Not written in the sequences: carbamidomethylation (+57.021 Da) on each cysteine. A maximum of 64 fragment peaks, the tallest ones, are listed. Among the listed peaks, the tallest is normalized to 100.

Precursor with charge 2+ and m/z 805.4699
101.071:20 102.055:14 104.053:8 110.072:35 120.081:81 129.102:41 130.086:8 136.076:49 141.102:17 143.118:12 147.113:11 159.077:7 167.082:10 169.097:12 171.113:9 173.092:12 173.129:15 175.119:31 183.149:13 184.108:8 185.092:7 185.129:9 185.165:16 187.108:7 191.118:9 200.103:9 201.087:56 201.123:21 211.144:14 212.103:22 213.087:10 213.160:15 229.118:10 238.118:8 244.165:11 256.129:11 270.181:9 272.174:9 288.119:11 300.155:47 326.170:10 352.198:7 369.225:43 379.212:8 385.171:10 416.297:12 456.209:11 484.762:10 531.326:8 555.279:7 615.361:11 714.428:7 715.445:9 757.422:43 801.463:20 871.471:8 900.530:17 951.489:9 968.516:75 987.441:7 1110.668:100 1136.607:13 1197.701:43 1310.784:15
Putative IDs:
1. AEVLSPIVSVFVPPR (0.99)
Chemical formula: C76H124N18O20; Precursor error: +0.8 ppm; Bond coverage: 11 of 14; Observed mass: 1608.925 Da
Peak labels: 102.055 immonium E, 120.081 immonium F, 167.082 int. SP-H2O, 173.092 a2, 173.129 int. LS-CO, 175.119 y1, 183.149 int. PI-CO, 185.092 int. SP, 185.165 int. VL-CO, 187.108 int. VS, 201.087 b2, 201.123 int. LS, 211.144 int. PI, 213.160 int. VL, 229.118 int. EV, 272.174 y2, 300.155 b3, 352.198 y3-NH3, 369.225 y3, 615.361 y5, 714.428 y6, 801.463 y7, 900.530 y8, 1110.668 y10, 1197.701 y11, 1310.784 y12
Likely interfering peptide: APSAEVEMTAYVILAHVTAQPAPNPEDLKR (4+, m/z 805.42): 169.097 b2, 256.129 b3, 416.297 y3, 456.209 b5, 531.326 y4, 555.279 b6, 757.422 y6, 968.516 y8, 987.441 b10, 1136.607 y10

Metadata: Proteolysis: trypsin. The spectra were recorded on Q Exactive HF-X.